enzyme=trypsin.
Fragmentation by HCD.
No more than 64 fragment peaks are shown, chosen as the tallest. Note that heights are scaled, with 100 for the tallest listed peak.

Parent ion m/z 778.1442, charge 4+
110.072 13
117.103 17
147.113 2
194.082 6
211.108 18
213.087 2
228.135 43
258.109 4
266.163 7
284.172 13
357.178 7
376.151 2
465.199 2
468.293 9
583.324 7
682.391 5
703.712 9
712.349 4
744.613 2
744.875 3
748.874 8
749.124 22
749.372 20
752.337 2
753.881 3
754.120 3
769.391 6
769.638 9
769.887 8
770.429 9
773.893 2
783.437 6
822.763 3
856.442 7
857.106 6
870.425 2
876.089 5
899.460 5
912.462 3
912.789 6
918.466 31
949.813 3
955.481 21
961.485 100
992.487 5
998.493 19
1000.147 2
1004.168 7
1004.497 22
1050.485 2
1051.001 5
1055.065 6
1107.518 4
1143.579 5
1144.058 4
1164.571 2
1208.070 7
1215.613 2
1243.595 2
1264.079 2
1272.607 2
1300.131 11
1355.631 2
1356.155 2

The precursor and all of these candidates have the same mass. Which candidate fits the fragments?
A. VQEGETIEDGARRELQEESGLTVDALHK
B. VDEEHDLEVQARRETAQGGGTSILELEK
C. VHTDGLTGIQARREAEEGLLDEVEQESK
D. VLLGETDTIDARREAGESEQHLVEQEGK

(A)

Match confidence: secure
Matched peaks: 147.113: y1 +K, 284.172: y2 +H, 468.293: y4 +AL, 583.324: y5 +D, 682.391: y6 +V, 783.437: y7 +T, 1055.065: y19(2+), 703.712: y19(3+), 822.763: y22(3+) +IED, 856.442: y23(3+) +T, 899.460: y24(3+) +E, 918.466: y25(3+) +G, 961.485: y26(3+) +E, 1004.168: y27(3+) +Q, 228.135: b2 +VQ, 357.178: b3 +E, 1107.518: b20(2+), 266.163: y2-H2O, 211.108: b2-NH3, 712.349: b13-H2O(2+), 773.893: p-NH3(4+), 258.109: internal QE, 110.072: immonium H, 1004.497: y27(3+)+i